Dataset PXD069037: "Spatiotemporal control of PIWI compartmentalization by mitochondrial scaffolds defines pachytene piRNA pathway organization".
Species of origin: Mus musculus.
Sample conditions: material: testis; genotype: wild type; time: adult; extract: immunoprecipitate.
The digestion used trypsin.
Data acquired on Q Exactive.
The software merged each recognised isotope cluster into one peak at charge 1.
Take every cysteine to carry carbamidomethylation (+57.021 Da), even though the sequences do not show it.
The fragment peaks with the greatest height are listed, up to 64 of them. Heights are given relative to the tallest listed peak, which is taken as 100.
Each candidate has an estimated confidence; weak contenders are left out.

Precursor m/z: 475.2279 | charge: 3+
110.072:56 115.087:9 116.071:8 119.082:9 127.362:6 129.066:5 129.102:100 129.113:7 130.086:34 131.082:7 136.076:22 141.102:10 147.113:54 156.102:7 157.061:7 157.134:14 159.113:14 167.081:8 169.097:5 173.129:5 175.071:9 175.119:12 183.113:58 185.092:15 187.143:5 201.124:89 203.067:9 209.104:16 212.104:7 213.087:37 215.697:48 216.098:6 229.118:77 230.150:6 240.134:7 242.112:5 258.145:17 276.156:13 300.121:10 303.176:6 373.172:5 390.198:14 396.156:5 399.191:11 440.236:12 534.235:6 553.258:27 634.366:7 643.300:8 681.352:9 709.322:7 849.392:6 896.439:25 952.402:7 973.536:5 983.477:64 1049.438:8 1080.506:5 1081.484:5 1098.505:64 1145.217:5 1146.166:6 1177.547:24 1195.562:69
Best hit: IDPDSGGTKYNEK
Est. probability: 99%
Mods: none; Molecular formula: C60H94N16O24; Calculated mass: 1422.6627 Da; Explained intensity: 66%; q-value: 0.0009; Source protein: Immunoglobulin heavy chain variable region (IGHVDJ, A2KTK0); Location: 44-56; Residues the ladder does not order: I1-D2, G6-T8
Assigned peaks:
y1 147.113
y2 276.156
y3 390.198
y4 553.258
y5 681.352
y8 896.439
y9 983.477
y10 1098.505
y11 1195.562
y11^3 399.191
b2 229.118
y1-H2O 129.102
y1-NH3 130.086
y2-H2O 258.145
y3-NH3 373.172
y10-NH3 1081.484
y11-H2O 1177.547
a2 201.124
internal DS-CO 175.071
internal DP-CO 185.092
internal DS 203.067
internal DP 213.087
internal GGT 216.098
internal TK 230.150
internal PDS 300.121
imm Y 136.076